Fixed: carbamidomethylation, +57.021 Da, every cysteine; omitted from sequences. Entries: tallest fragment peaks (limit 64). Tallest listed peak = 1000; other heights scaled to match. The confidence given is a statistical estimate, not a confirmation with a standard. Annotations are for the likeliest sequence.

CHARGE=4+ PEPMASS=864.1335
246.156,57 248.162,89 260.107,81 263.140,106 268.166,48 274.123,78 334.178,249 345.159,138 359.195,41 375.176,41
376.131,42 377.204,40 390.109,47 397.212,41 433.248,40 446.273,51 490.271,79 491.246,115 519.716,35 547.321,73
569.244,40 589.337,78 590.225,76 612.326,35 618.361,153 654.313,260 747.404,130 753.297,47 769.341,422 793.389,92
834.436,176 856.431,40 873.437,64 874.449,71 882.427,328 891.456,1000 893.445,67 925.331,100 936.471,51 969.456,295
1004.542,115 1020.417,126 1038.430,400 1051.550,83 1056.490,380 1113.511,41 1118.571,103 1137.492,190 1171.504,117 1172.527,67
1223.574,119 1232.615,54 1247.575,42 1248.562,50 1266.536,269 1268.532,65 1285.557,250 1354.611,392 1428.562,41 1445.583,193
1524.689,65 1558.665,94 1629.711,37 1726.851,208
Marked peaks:
- y6+, 769.341
- b9+, 1038.430
- y9+, 1056.490
- y7+, 882.427
- y8+, 969.456
- b11+, 1266.536
- y5+, 654.313
- y11+, 1285.557
- y12+, 1445.583
- b10+, 1137.492
- int(ICA), 345.159
- b9-H2O+, 1020.417
- y10+, 1171.504
- y4+, 491.246
- b8+, 925.331
- y13+, 1558.665
- y2+, 248.162
- int(IC), 274.123
- b5+, 590.225
- y11-NH3+, 1268.532
- int(CND), 390.109
- b6+, 753.297
- int(CSQ), 376.131
- y3-H2O+, 359.195
- y12-NH3+, 1428.562
- y3+, 377.204
- y14+, 1629.711
Candidate: VDCSQYDGLVELATICALCNDSSLDYNETK (0.99)
Molecular formula: C143H225N37O56S3
Calculated mass: 3452.5058 Da
Intensity explained: 50%
Species: Danio rerio
Neutral mass: 3452.505 Da
Order taken from the database: V1-Q5, D7-G8, L12-C16, T29-K30

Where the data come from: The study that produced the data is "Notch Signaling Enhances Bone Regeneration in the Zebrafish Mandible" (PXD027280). In terms of species, the sample is from Danio rerio. The sample: material: regenerating mandible tissue. Cleavage enzyme: trypsin. The mass spectrometer used for acquisition was Q Exactive HF. Fragments with a clear isotope pattern were recalculated as singly charged ions.